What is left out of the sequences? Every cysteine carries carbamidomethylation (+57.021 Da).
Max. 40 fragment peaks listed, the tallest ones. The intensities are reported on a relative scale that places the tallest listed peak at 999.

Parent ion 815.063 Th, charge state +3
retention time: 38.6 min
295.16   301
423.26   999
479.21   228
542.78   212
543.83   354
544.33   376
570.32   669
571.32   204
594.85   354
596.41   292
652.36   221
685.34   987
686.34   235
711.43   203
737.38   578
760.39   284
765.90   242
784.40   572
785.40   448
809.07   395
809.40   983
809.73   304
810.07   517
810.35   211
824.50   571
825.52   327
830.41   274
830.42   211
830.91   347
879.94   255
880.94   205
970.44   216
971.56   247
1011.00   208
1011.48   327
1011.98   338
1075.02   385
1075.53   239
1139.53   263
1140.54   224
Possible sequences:
  VQRVIDIFDTDGNGEVDFKEF (very high, 99%)
Modifications: none; Explained intensity: 62%; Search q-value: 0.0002; Precursor neutral mass: 2442.167 Da; Order not shown by the fragments: V1-I5, T10-G12
Assigned peaks: 423.26 y3; 685.34 y5; 809.40 precursor-18^3+; 570.32 y4; 784.40 y6; 824.50 b7; 1075.02 b19^2+; 543.83 b9^2+; 825.52 b7 iso1; 1011.48 b18^2+; 295.16 y2; 596.41 b5; 760.39 b20^3+; 830.41 b15^2+; 1139.53 b20^2+; 879.94 b16^2+; 971.56 b8; 765.90 b14^2+; 686.34 y5 iso1; 970.44 y8; 542.78 y9^2+; 711.43 b6

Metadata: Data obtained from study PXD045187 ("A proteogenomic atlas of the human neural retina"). Sample species: Homo sapiens. Conditions of this sample: material: neural retina; clinical group: healthy (no visual impairment). Proteolysis was carried out with chymotrypsin. Data acquired on timsTOF Pro 2. Fragment tolerance: 0.5 m/z.